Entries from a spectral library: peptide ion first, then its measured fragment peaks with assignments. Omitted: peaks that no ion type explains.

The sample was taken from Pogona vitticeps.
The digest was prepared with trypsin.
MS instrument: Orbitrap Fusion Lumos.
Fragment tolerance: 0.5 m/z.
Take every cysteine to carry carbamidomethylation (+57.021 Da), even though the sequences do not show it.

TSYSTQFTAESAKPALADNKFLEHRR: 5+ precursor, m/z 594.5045
{334.7, 17} (b6++) / {643.2, 13} (y10++) / {651.4, 13} (b6-NH3+) / {699.9, 17} (y11++) / {735.5, 17} (y12++) / {784.0, 100} (y13++) / {810.8, 28} (y21+++) / {848.0, 30} (y14++) /
{873.4, 33} (y23+++) / {883.7, 24} (y15++) / {927.3, 41} (y16++) / {991.7, 31} (y17++) / {1027.3, 32} (y18++) / {1077.8, 20} (y19++) / {1151.3, 17} (y20++)
Estimated probability: 99%

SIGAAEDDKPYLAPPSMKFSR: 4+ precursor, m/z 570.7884
{175.1, 17} (y1+) / {475.5, 92} (y8++) / {585.1, 10} (y15+++) / {651.6, 29} (y17+++) / {668.5, 12} (y5+) / {697.7, 18} (y12++) / {755.6, 19} (y6+) / {852.6, 79} (y7+) /
{876.7, 17} (y15++) / {941.3, 14} (y16++) / {949.6, 100} (y8+) / {976.7, 15} (y17++) / {1020.6, 18} (y9+)
Estimated probability: 99%

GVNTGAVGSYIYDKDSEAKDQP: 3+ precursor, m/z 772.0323
{244.2, 17} (y2+) / {372.2, 17} (b4+) / {483.3, 18} (b6-NH3+) / {648.4, 16} (y11++ or y18+++) / {766.4, 28} (p-H2O+++) / {774.4, 25} (y7+) / {786.7, 27} (y13++) / {830.2, 25} (y14++) /
{858.6, 100} (y15++) / {889.5, 22} (y8+) / {908.2, 67} (y16++) / {914.7, 54} (b18++) / {943.3, 34} (y17++) / {972.2, 96} (y18++) / {1013.7, 23} (y19-H2O++) / {1017.5, 33} (y9+) /
{1022.3, 48} (y19++) / {1027.4, 23} (b20-H2O++ or b20-NH3++) / {1079.8, 36} (y20++) / {1132.5, 20} (y10+) / {1295.6, 43} (y11+)
Estimated probability: 99%

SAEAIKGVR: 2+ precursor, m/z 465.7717
{159.1, 30} (b2+) / {175.2, 8} (y1+) / {230.4, 4} (y4++) / {270.3, 2} (b3-H2O+) / {287.0, 4} (y5++) / {288.2, 30} (b3+) / {314.3, 4} (y3-NH3+) / {322.5, 29} (y6++) /
{331.4, 41} (y3+) / {341.2, 5} (b4-H2O+) / {359.3, 39} (b4+) / {386.8, 49} (y7++) / {422.5, 43} (y8++) / {442.4, 4} (y4-NH3+) / {444.4, 5} (a5+) / {454.4, 3} (b5-H2O+) /
{457.1, 17} (p-H2O++) / {459.4, 76} (y4+) / {472.1, 14} (b5+) / {555.4, 3} (y5-NH3+) / {572.5, 63} (y5+) / {626.4, 4} (y6-NH3+) / {643.5, 91} (y6+) / {657.4, 3} (b7+) /
{754.5, 10} (y7-H2O+) / {756.5, 4} (b8+) / {772.5, 100} (y7+) / {843.6, 6} (y8+)
Estimated probability: 99%

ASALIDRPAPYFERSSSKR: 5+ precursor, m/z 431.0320
{159.2, 5} (b2+) / {175.3, 7} (y1+) / {343.2, 4} (b4+) / {361.0, 9} (y6++) / {456.4, 8} (b5+) / {498.7, 11} (y8++) / {527.7, 18} (y13+++) / {566.4, 36} (y14+++) /
{580.5, 11} (y9++) / {604.1, 100} (y15+++) / {629.0, 12} (y10++) / {641.8, 54} (y16+++) / {665.3, 11} (y17+++) / {713.1, 9} (y12++)
Estimated probability: 99%